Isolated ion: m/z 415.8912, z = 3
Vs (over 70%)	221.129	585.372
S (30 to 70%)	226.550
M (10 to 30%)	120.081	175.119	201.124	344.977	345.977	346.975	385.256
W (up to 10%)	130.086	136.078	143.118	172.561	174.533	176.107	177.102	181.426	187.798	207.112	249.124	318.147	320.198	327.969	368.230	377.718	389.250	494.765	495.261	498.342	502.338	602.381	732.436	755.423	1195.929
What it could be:
1. SGLSFDHILTR, probability 0.90
Mods: none
Calculated monoisotopic mass: 1244.6513 Da
Precursor error: +0.3 ppm
Matched intensity: 11%
Bonds covered: 6 of 10
Observed mass: 1244.652 Da
Peak annotations: 175.119 -> y1; 389.250 -> y3; 502.338 -> y4; 320.198 -> y5^2+; 377.718 -> y6^2+; 494.765 -> y8^2+; 120.081 -> F immonium

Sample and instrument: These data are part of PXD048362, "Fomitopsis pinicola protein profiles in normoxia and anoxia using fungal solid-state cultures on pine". Sample origin: Fomitopsis pinicola. Enzymatic digestion was performed using trypsin. MS/MS acquired on Orbitrap Exploris 480.